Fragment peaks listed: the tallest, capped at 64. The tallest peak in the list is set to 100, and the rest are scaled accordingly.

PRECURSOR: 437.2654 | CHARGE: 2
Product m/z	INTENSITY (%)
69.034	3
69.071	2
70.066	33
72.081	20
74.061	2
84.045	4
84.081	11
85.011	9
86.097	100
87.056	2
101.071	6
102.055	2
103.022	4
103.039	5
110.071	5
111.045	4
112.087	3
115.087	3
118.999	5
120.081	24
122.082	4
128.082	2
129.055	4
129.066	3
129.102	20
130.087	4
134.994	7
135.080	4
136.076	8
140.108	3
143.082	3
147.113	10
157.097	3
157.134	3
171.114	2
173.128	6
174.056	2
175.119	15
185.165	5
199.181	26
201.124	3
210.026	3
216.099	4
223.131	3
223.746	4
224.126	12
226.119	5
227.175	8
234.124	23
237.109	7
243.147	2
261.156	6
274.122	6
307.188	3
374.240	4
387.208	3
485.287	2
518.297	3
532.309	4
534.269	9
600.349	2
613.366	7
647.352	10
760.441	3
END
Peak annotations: y1+ at 147.113 | y2+ at 261.156 | y3+ at 374.240 | y4+ at 534.269 | y5+ at 647.352 | y6+ at 760.441 | b2+ at 227.175 | b5+ at 613.366 | y1-H2O+ at 129.102 | y1-NH3+ at 130.087 | y2-H2O+ at 243.147 | a2+ at 199.181 | int(LIC[Carbamidomethyl]) at 387.208 | imm(K-NH3) at 84.081 | imm(L/I) at 86.097 | imm(N) at 87.056
Suggested sequence: ILIC[Carbamidomethyl]LNK
Confidence in the match: 99%
Modified residues: carbamidomethylation on C4 | Chemical formula: C39H72N10O10S | Precursor mass error: +1.0 ppm | Share of listed intensity explained: 43% | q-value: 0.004 | Protein match: Trafficking protein particle complex II-specific subunit 130 (TRS130, Q03660) | Protein positions: 943-949 | Species: Saccharomyces cerevisiae | Order taken from the database: none

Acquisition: Species listed for the study: Chlamydomonas reinhardtii and Saccharomyces cerevisiae. Yeast grown in full glucose medium, glass-bead lysis, GFP-Trap pull-down, on-bead trypsin digest, C18 stage tips; 30 cm C18 column, 90 min gradient, Q Exactive HF, data-dependent top15 HCD. Recorded for this sample: material: cell lysate; medium: full medium with 2% glucose; extract: GFP-Trap co-immunoprecipitation, on-bead tryptic digest. For digestion, trypsin was used. The instrument used was Q Exactive HF. These are deconvoluted peaks, so an ion of higher charge, the precursor included, can appear at its 1+ m/z.